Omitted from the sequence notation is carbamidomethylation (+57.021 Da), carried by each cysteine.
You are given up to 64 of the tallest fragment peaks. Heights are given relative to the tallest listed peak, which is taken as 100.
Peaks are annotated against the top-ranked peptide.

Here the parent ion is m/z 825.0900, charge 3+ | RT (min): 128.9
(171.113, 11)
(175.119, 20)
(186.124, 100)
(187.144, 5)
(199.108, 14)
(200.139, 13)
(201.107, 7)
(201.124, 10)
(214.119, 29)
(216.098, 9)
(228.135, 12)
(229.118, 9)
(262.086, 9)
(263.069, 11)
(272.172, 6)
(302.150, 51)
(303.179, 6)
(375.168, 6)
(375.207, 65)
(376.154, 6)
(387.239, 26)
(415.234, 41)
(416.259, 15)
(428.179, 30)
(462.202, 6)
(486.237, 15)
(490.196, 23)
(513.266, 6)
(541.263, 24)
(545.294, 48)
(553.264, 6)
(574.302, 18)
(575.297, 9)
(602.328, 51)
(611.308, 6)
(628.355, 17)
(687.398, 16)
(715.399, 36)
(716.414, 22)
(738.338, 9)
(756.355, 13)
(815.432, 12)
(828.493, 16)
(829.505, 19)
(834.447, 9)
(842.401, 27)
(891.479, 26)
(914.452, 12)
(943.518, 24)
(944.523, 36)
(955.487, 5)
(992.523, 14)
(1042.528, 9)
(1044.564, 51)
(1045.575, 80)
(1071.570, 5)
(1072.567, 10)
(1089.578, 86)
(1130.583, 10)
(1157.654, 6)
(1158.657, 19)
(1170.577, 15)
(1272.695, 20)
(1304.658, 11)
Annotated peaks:
| m/z | ion |
|---|---|
| 186.12 | a2 |
| 1089.58 | y10 |
| 375.21 | y3 |
| 302.15 | int(PGF) |
| 545.29 | y10(2+) |
| 415.23 | int(PGFL) |
| 428.18 | int(PTND) |
| 214.12 | b2 |
| 891.48 | y8 |
| 541.26 | int(PTNDL) |
| 574.30 | y5 |
| 486.24 | y4-NH3 |
| 992.52 | y9 |
| 914.45 | y17-NH3(2+) |
| 1304.66 | y12 |
| 1072.57 | y10-H2O 13C |
| 834.45 | y7 |
| 1071.57 | y10-H2O |
Peptide: NVPGFLPTNDLSQPTGFLAQPMK via the M+1 peak (moderate); or NVPGFLPTN[+0.9840]DLSQPTGFLAQPMK (very low)
Protein match: CCR4-NOT transcription complex subunit 1 (CNOT1, A5YKK6) | Observed mass: 2472.248 Da (M+1 peak)

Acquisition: The sample material stems from Homo sapiens. Sample conditions: material: cord blood-derived erythroid cells; fraction: SCX fraction 2; method: Q Exactive, label-free. The digestion used trypsin. Fragmented using HCD.